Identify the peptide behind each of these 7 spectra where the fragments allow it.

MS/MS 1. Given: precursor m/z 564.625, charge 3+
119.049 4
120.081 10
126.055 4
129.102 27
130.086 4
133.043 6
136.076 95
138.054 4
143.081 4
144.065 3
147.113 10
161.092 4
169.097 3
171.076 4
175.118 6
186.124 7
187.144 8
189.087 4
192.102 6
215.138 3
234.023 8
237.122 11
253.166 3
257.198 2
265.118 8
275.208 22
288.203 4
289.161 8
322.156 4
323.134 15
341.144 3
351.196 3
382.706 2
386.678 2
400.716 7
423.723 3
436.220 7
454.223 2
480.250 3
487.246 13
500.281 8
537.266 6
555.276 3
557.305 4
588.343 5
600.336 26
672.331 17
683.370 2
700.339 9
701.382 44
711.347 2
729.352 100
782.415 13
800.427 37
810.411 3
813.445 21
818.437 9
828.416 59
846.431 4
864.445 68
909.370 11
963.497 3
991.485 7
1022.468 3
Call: LRTEGDGVYTLN[Ammonia-loss]DKK
Reliability: 70%
Could also be: none
Identified fragments:
129.102: y1-18
130.086: y1-17
136.076: Y immonium
147.113: y1
186.124: b3^2
187.144: internal TL-28
215.138: internal TL
237.122: internal YT-28
253.166: b2-17
257.198: y2-18
265.118: internal YT
275.208: y2
341.144: internal N[Ammonia-loss]DK
351.196: y6^2
423.723: y7-18^2
487.246: y4
500.281: b4
557.305: b5
600.336: y5
672.331: b6
683.370: y6-18
701.382: y6
711.347: b7-18
729.352: b7
800.427: a8
810.411: b8-18
828.416: b8
846.431: y7-18
864.445: y7
991.485: b9

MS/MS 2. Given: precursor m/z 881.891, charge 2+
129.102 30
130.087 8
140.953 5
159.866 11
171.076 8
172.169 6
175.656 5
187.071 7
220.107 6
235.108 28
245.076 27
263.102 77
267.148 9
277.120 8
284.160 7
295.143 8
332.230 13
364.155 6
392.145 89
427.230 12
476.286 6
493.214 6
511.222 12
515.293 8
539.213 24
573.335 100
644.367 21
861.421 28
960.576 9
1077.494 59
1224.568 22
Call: FDEFFSEGC[Carbamidomethyl]APGSK[Carbamidomethyl]K
Reliability: 75%
Could also be: none
Identified fragments:
129.102: y1-18
130.087: y1-17
187.071: internal EG
235.108: a2
245.076: internal DE
263.102: b2
267.148: internal FF-28
277.120: internal EF
295.143: internal FF
332.230: y2
364.155: a3
392.145: b3
427.230: internal PGSK[Carbamidomethyl]
476.286: y4
511.222: a4
539.213: b4
573.335: y5
644.367: y6
861.421: y8
1077.494: y10
1224.568: y11

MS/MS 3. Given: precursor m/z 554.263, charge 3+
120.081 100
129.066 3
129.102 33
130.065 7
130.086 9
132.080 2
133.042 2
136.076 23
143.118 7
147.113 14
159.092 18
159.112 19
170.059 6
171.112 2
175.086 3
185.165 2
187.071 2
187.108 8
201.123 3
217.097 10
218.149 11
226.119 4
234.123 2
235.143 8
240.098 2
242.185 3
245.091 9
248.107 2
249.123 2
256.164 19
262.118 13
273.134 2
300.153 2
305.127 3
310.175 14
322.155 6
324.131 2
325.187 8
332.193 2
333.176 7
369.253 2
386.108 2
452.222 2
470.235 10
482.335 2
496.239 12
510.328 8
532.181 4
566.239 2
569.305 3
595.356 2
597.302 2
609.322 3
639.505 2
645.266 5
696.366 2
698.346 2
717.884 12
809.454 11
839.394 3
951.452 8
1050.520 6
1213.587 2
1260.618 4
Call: FNWYVDGVEVHN[Ammonia-loss]AK
Reliability: 35%
Could also be: none
Identified fragments:
120.081: F immonium
129.102: y1-18
130.086: y1-17
136.076: Y immonium
147.113: y1
159.092: W immonium
201.123: y2-17
218.149: y2
234.123: a2
245.091: b2-17
262.118: b2
452.222: y4
951.452: y9
1050.520: y10
1213.587: y11

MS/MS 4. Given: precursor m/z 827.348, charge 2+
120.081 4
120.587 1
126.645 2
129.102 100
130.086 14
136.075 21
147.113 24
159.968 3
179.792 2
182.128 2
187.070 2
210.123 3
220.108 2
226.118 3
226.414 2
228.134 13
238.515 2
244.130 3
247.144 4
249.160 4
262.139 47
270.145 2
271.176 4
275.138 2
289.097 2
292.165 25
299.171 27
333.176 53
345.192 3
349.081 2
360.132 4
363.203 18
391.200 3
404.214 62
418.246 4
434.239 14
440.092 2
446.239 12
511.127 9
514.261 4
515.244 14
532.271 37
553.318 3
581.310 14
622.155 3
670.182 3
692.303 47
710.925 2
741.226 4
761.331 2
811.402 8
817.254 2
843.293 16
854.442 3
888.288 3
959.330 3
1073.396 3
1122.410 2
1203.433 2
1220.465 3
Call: YKAAFTEC[Trioxidation]C[Carbamidomethyl]QAADK
Reliability: 90%
Could also be: none
Identified fragments:
120.081: F immonium
129.102: y1-18
130.086: y1-17
136.075: Y immonium
147.113: y1
187.070: internal AD
244.130: y2-18
262.139: y2
271.176: internal KAA
275.138: b2-17
289.097: internal C[Carbamidomethyl]Q
292.165: b2
333.176: y3
345.192: b3-18
360.132: internal C[Carbamidomethyl]QA
363.203: b3
404.214: y4
418.246: internal KAAF
434.239: b4
440.092: internal C[Trioxidation]C[Carbamidomethyl]Q
511.127: internal C[Trioxidation]C[Carbamidomethyl]QA
514.261: y5-18
515.244: y5-17
532.271: y5
581.310: b5
692.303: y6
811.402: b7
843.293: y7
1073.396: y9
1122.410: b9
1203.433: y10-17
1220.465: y10

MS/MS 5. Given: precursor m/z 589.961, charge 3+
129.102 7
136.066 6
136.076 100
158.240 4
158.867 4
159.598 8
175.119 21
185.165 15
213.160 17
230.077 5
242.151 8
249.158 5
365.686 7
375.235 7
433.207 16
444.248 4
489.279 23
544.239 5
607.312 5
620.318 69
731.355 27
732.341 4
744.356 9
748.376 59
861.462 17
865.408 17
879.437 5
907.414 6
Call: DNAKN[Deamidated]SLYLQMNSLR
Reliability: 90%
Could also be: DN[Deamidated]AKNSLYLQMNSLR, probability 5%
Identified fragments, assuming the first:
136.076: Y immonium
175.119: y1
230.077: b2
242.151: internal LQ
365.686: y6-18^2
375.235: y3
444.248: internal KN[Deamidated]SL
489.279: y4
544.239: b5
620.318: y5
731.355: y6-17
744.356: b7
748.376: y6
861.462: y7
907.414: b8

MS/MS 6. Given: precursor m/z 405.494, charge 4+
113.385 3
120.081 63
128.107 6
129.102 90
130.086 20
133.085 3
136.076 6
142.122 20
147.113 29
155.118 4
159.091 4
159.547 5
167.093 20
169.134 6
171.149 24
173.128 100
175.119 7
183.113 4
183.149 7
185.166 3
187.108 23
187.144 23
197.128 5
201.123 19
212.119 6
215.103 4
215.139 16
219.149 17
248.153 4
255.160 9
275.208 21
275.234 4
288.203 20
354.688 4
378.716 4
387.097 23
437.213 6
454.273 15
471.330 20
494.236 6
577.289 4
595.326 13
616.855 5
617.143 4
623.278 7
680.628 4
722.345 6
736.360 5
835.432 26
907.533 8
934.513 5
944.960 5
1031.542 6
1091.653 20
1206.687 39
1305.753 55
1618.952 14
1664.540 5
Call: ITVVDALH[Carbamidomethyl]EIPVKK
Reliability: 55%
Could also be: ITVVDALHE[Carbamidomethyl]IPVKK, probability 20%
Identified fragments, assuming the first:
129.102: y1-18
130.086: y1-17
147.113: y1
187.144: a2
197.128: b2-18
215.139: b2
275.208: y2
437.213: internal LH[Carbamidomethyl]E
454.273: y7^2
471.330: y4
494.236: internal DALH[Carbamidomethyl]
595.326: y10-17^2
907.533: y7
1091.653: y9
1206.687: y10
1305.753: y11
1618.952: precursor

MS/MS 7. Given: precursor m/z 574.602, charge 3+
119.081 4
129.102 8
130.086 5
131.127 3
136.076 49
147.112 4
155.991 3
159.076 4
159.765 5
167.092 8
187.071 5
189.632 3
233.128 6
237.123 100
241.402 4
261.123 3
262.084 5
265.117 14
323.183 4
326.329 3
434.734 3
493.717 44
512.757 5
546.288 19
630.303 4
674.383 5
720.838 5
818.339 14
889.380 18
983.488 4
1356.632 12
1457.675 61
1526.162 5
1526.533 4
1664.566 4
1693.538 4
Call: TYTC[Carbamidomethyl]NVDH[Carbamidomethyl]KPSNTK
Reliability: 70%
Could also be: none
Identified fragments:
129.102: y1-18
130.086: y1-17
136.076: Y immonium
147.112: y1
237.123: a2
262.084: internal TC[Carbamidomethyl]
265.117: b2
323.183: internal H[Carbamidomethyl]K
434.734: y7^2
546.288: y5
674.383: y6
983.488: y8
1356.632: y11
1457.675: y12

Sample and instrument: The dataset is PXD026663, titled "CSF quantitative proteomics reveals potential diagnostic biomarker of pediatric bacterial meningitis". The sample analysed here came from Homo sapiens. Protease used: trypsin. The experiment used Q Exactive as its mass spectrometer. Multiply charged fragments may be listed at their singly charged m/z, since the data were charge-deconvoluted.